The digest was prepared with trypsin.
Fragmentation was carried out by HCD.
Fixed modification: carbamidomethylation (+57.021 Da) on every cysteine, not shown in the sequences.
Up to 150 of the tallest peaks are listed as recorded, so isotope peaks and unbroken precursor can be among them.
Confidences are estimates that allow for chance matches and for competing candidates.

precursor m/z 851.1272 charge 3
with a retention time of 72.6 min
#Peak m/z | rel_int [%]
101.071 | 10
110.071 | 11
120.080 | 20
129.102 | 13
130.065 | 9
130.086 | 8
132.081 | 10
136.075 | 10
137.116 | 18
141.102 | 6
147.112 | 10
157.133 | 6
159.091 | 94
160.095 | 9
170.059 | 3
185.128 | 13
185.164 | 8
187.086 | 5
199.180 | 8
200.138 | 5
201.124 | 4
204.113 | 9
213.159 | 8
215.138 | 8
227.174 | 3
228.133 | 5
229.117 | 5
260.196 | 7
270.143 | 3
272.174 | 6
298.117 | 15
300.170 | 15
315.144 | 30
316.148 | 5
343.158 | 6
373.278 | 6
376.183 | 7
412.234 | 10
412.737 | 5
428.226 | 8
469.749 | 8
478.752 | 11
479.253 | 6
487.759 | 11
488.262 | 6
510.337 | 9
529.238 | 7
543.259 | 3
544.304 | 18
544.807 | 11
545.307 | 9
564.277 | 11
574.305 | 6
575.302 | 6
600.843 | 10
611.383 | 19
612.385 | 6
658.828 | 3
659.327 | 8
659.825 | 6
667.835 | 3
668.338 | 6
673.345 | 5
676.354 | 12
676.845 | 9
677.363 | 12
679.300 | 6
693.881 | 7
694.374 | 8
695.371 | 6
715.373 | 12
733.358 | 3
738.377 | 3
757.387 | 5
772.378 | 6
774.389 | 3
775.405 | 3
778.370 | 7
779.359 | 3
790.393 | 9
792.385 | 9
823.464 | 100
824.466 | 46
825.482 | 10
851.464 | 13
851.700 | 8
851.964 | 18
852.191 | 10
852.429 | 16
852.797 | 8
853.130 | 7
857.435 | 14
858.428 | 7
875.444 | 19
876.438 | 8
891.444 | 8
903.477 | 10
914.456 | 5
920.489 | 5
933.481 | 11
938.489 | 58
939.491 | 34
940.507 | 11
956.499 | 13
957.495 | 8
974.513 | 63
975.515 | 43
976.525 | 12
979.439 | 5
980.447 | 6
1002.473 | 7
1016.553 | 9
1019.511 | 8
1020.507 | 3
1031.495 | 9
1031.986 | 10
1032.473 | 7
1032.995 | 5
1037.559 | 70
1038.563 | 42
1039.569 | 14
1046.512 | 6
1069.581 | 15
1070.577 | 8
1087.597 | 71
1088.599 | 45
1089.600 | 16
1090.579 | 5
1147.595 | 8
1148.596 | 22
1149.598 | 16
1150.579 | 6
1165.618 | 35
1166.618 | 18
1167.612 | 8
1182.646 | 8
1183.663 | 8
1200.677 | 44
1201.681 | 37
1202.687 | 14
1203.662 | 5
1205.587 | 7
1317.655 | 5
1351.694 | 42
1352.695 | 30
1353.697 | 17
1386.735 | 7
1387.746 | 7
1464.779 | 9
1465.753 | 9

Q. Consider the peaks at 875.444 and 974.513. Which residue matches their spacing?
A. The spacing comes out at 99.069. That corresponds to valine (V), residue mass 99.068.

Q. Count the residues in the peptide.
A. The peptide has 23 residues.

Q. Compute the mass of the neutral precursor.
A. 2550.360 Da = 3 × (m/z − 1.00728).

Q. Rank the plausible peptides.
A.
1. LATGSKDTTVIIWQVDPDTHLLK (confident)

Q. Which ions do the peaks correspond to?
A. y7 823.464, imm W 159.091, b11 1087.597, y9 1037.559, b10 974.513, y8 938.489, y7 13C 824.466, b11 13C 1088.599, b12 1200.677, b10 13C 975.515, y9 13C 1038.563, y11 1351.694, b12 13C 1201.681, y10 1165.618, y8 13C 939.491, y11 13C 1352.695, int(WQ) 315.144, y10-NH3 1148.596, b9 875.444, y5 611.383, y10 13C 1166.618, b11²⁺ 544.304, y11 13C2 1353.697, b11 13C2 1089.600, y10-NH3 13C 1149.598, int(IW) 300.170, b11-H2O 1069.581, y9 13C2 1039.569, b12 13C2 1202.687, b9-H2O 857.435, b10-H2O 956.499, b2 185.128, y1-H2O 129.102, y11²⁺ 676.354, b10 13C2 976.525, int(PDTHLL) 677.363, b11²⁺ 13C 544.807, b10²⁺ 487.759, int(PDTHL) 564.277, imm H 110.071, b10-H2O²⁺ 478.752, y1 147.112, y7²⁺ 412.234, b12²⁺ 600.843, imm Q 101.071, imm W 13C 160.095, y12 1464.779, b11²⁺ 13C2 545.307, y4 510.337, int(IWQ) 428.226, y8²⁺ 469.749, y10-H2O 1147.595, y1-NH3 130.086, b11-H2O 13C 1070.577, int(VI) 213.159, b10-H2O 13C 957.495, y10 13C2 1167.612, int(VI-CO) 185.164, int(II-CO) 199.180, b13²⁺ 693.881, int(WQVD) 529.238, y2 260.196, b10-H2O²⁺ 13C 479.253, y10-H2O²⁺ 574.305, y3 373.278, b10²⁺ 13C 488.262, int(IW-CO) 272.174, a2 157.133, y5 13C 612.385, int(QVD) 343.158, int(QV-CO) 200.138, y7²⁺ 13C 412.737, int(WQ) 13C 316.148, b7 673.345, int(QV) 228.133, int(TV) 201.124, int(II) 227.174, y11-NH3²⁺ 667.835, b8 774.389